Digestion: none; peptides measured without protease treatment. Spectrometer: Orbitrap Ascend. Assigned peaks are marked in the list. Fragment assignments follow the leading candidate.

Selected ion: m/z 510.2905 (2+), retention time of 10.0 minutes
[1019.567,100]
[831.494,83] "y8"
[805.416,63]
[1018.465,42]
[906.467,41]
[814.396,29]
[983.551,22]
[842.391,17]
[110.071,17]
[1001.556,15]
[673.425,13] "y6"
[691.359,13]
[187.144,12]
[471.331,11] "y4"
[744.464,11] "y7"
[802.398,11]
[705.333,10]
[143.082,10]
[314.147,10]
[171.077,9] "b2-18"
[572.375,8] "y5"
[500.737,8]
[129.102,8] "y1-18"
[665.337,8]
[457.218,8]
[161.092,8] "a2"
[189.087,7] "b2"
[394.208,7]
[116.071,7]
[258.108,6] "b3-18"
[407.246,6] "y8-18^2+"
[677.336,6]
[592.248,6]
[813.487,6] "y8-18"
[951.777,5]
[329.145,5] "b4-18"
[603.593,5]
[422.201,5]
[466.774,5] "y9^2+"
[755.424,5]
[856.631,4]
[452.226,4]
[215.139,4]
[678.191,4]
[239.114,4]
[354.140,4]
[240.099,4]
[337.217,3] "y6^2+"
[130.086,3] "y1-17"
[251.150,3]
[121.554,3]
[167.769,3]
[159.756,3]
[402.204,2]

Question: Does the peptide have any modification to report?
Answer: No, none.

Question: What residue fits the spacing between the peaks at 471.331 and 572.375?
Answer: The peaks are 101.044 apart, matching threonine (T) with residue mass 101.048.

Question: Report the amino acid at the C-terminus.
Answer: K, that is, lysine.

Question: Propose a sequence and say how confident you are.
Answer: {"STSATTPVKK": "99%"}

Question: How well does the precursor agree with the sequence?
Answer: A theoretical m/z of 510.2902 puts the error at +0.6 ppm.

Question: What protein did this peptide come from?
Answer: Sciellin (SCEL, O95171), residues 149 to 158.

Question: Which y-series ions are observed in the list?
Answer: y4, y5, y6, y7, y8 and y9.

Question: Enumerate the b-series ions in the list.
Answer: b2.